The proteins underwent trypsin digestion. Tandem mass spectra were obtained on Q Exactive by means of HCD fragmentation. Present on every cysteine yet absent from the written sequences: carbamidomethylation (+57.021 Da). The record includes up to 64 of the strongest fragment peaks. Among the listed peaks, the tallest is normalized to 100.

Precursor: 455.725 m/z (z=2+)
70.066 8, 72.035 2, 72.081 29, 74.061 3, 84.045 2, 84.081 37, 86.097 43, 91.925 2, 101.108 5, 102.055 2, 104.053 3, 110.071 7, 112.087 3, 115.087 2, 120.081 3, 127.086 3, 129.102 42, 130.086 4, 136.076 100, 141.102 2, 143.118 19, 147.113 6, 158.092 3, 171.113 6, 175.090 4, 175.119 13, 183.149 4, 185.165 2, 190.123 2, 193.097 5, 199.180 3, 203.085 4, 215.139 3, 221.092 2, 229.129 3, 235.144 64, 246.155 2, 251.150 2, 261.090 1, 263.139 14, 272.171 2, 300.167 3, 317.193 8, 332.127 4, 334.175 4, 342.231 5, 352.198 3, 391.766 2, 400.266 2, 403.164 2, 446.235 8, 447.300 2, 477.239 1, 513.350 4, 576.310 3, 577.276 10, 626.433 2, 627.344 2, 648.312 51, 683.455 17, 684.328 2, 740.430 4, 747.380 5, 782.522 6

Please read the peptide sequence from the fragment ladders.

Charge 2+ and m/z 455.725 put the neutral mass of the precursor at 909.435 Da.

Starting from water plus a proton (19.018), the y series reads from the C-terminus:
y1 175.119: +156.101 = R
y2 246.155: +71.036 = A
y3 317.193: +71.038 = A
y4 446.235: +129.042 = E
y5 577.276: +131.041 = M
y6 648.312: +71.036 = A
y7 747.380: +99.068 = V
From the end of the y ladder to the whole peptide (MH+): 163.06 = Y

b ladder from the N-terminus, baseline proton = 1.007:
b2 263.139: +262.132 = perhaps V + Y (order unknown)
b3 334.175: +71.036 = A

The peptide YVAMEAAR is the match, with a theoretical mass of 909.438 Da.

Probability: 0.99
Ion assignments: 72.08 = imm(V), 84.05 = imm(E-H2O), 102.06 = imm(E), 104.05 = imm(M), 112.09 = imm(R-NH3), 136.08 = imm(Y), 143.12 = int(VA-CO), 158.09 = y1-NH3+, 171.11 = int(VA), 175.09 = int(AM-CO), 175.12 = y1+, 203.09 = int(AM), 229.13 = y2-NH3+, 235.14 = a2+, 246.16 = y2+, 261.09 = int(ME), 263.14 = b2+, 300.17 = y3-NH3+, 317.19 = y3+, 332.13 = int(AME), 334.18 = b3+, 403.16 = int(AMEA), 446.24 = y4+, 577.28 = y5+, 648.31 = y6+, 747.38 = y7+
Probably co-isolated: KVGLIKPR (2+, m/z 455.81): 272.17 = y2+, 400.27 = y3+, 513.35 = y4+, 626.43 = y5+, 683.46 = y6+, 782.52 = y7+